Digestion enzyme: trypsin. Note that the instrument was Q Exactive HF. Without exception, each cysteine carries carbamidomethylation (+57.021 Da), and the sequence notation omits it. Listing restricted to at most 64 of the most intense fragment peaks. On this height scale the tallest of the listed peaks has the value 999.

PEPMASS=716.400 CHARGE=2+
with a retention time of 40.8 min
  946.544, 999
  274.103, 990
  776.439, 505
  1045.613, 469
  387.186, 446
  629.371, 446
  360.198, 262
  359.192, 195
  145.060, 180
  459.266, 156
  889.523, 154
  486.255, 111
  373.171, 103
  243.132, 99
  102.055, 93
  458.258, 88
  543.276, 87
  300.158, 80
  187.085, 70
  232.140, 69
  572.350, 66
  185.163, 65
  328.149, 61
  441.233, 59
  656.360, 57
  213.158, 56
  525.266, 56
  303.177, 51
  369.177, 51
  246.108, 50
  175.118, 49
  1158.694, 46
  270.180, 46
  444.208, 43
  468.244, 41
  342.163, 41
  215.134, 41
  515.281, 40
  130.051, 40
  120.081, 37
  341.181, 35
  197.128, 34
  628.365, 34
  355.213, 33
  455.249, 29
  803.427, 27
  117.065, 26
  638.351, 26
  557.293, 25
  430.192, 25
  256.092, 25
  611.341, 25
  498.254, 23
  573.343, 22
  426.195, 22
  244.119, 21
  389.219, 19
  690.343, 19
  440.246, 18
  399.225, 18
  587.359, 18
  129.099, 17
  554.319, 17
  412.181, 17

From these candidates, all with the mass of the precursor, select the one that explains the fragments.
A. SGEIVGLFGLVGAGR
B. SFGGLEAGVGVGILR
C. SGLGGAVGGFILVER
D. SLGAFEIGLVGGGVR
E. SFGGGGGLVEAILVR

A
Matches (b and y ions) = 19 for A, 1 for B, 2 for C, 1 for D and 1 for E.

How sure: confident, 99%
Annotated peaks:
| m/z | ion |
|---|---|
| 102.055 | imm E |
| 117.065 | a2 |
| 120.081 | imm F |
| 145.060 | b2 |
| 175.118 | y1 |
| 185.163 | int(IV-CO) |
| 213.158 | int(IV) |
| 232.140 | y2 |
| 243.132 | int(EI) |
| 246.108 | a3 |
| 256.092 | b3-H2O |
| 270.180 | int(IVG) |
| 274.103 | b3 |
| 303.177 | y3 |
| 359.192 | a4 |
| 360.198 | y4 |
| 369.177 | b4-H2O |
| 387.186 | b4 |
| 399.225 | int(GEIV) |
| 458.258 | a5 |
| 459.266 | y5 |
| 468.244 | b5-H2O |
| 486.255 | b5 |
| 515.281 | a6 |
| 525.266 | b6-H2O |
| 543.276 | b6 |
| 572.350 | y6 |
| 628.365 | a7 |
| 629.371 | y7 |
| 638.351 | b7-H2O |
| 656.360 | b7 |
| 776.439 | y8 |
| 803.427 | b8 |
| 889.523 | y9 |
| 946.544 | y10 |
| 1045.613 | y11 |
| 1158.694 | y12 |